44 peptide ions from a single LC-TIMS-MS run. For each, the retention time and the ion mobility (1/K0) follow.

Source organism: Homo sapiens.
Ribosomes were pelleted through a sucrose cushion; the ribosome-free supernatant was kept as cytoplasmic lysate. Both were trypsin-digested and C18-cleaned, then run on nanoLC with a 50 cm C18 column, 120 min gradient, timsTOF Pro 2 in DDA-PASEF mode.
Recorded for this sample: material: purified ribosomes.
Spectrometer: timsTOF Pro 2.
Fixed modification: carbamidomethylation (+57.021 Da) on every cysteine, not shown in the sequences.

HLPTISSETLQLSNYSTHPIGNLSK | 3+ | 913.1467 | 75.3 min | 1.084
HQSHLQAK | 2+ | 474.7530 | 1.3 min | 0.807
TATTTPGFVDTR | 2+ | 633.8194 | 40.0 min | 0.927
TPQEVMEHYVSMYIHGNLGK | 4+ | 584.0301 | 92.2 min | 0.834
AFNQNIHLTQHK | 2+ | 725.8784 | 24.4 min | 1.001
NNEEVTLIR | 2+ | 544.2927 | 43.3 min | 0.880
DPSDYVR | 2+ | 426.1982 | 25.3 min | 0.768
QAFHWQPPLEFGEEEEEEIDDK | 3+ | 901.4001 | 88.0 min | 0.976
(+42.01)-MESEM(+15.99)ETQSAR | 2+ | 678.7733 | 26.2 min | 0.973
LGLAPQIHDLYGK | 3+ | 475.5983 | 65.7 min | 0.761
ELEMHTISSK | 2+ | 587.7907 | 27.5 min | 0.906
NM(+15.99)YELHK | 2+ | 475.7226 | 13.3 min | 0.766
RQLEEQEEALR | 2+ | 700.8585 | 21.9 min | 0.978
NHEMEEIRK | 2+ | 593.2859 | 10.2 min | 0.866
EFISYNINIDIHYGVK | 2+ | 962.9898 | 85.8 min | 1.173
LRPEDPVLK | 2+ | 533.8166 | 32.4 min | 0.868
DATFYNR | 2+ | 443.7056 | 26.1 min | 0.772
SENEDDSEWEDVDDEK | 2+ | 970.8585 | 41.4 min | 1.088
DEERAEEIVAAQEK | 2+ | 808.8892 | 35.6 min | 1.006
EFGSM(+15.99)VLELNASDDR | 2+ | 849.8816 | 69.9 min | 1.074
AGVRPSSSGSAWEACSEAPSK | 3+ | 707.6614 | 32.1 min | 0.857
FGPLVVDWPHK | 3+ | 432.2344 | 77.0 min | 0.745
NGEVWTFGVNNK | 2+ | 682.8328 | 64.8 min | 0.957
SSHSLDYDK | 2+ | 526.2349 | 11.5 min | 0.835
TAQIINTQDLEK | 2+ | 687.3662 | 51.5 min | 0.956
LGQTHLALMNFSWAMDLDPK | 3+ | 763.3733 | 104.0 min | 0.903
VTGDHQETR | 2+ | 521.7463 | 5.1 min | 0.823
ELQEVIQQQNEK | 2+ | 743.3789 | 36.6 min | 1.002
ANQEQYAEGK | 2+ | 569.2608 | 10.3 min | 0.862
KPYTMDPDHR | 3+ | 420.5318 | 12.8 min | 0.713
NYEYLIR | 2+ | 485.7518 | 51.2 min | 0.810
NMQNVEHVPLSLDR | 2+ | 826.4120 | 56.6 min | 1.070
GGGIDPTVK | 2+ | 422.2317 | 22.3 min | 0.751
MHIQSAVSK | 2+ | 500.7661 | 16.8 min | 0.823
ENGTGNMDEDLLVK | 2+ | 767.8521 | 56.6 min | 1.010
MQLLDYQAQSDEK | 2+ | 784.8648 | 56.6 min | 1.040
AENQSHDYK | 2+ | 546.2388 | 6.4 min | 0.839
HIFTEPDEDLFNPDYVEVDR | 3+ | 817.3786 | 87.0 min | 0.952
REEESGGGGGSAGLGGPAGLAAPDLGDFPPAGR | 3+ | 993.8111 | 81.3 min | 1.001
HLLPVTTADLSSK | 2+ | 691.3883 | 57.4 min | 0.968
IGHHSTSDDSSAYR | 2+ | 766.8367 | 9.1 min | 0.987
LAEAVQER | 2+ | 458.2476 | 17.4 min | 0.793
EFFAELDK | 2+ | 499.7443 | 63.5 min | 0.831
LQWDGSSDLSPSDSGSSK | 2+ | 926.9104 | 53.2 min | 1.079